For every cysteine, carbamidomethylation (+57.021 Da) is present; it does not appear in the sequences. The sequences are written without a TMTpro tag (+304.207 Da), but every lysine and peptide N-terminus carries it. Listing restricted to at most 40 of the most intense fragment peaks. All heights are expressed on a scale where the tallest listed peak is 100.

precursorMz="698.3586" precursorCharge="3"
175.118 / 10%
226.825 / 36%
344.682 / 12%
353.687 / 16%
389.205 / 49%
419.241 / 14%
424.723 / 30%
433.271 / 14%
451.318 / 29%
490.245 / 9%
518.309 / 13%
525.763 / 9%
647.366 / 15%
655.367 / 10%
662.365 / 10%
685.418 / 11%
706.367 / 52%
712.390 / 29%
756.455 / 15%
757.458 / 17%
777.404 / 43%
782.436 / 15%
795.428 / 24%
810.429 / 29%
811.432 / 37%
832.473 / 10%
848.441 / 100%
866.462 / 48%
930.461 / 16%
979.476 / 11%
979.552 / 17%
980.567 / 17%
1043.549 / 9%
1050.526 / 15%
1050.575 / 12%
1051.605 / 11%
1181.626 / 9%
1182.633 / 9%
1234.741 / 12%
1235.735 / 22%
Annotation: {"175.12": "y1 +R", "419.24": "y3 +ML", "518.31": "y4 +V", "655.37": "y5 +H", "712.39": "y6 +G", "930.46": "y8 +AM[+15.9949]", "1043.55": "y9 +L", "433.27": "b1 +Q", "706.37": "b4 +GTD", "777.40": "b5 +A", "848.44": "b6 +A", "979.48": "b7 +M", "1050.53": "b8 +A", "795.43": "y7-CH4SO", "866.46": "y8-CH4SO", "979.55": "y9-CH4SO", "1181.63": "y11-CH4SO", "1182.63": "y11-CH4SO 13C"}
Sequence: QGTDAAMALAM[+15.9949]GHVMLR
Chance of being right: 99%
Molecular formula: C81[13C]7H150N24[15N]2O26S3 | Calculated monoisotopic mass: 2092.0552 Da | Bonds covered: 12 of 16 | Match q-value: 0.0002 | Stretches of unproven order: G2-D4, A10-M11, M15-L16
Likely also present: GIDGYPNNTVASFK (3+), giving y1 451.32, b4 647.37, y3 685.42, y4 756.46, b5 810.43

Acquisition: Proteolysis was carried out with trypsin. The peptides were measured on Orbitrap Fusion Lumos.